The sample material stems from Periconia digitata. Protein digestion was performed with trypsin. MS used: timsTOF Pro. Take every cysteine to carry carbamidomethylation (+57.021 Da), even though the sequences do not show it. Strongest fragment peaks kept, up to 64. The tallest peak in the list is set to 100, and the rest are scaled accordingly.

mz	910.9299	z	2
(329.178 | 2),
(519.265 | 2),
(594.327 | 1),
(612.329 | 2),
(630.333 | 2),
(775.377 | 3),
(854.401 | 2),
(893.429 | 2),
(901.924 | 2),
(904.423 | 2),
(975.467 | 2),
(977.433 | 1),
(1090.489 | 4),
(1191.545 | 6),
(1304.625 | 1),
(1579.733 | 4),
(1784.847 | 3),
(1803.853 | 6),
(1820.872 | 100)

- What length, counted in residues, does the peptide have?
  Residues: 16.

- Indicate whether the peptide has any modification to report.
  No modification to report.

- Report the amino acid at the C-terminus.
  R = arginine.

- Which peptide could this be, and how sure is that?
  1. LQSTSLTDAEQQCLAR (0.99)

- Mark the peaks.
  519.27 [y4], 775.38 [y6], 904.42 [y7], 975.47 [y8], 1090.49 [y9], 1191.55 [y10], 1304.63 [y11], 1579.73 [y14], 854.40 [y15(2+)], 329.18 [b3], 612.33 [b6-H2O], 901.92 [precursor-H2O(2+)], 1820.87 [precursor]

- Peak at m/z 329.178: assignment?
  m/z 329.178 is due to b3, that is, the first 3 residues (LQS), charge 1+.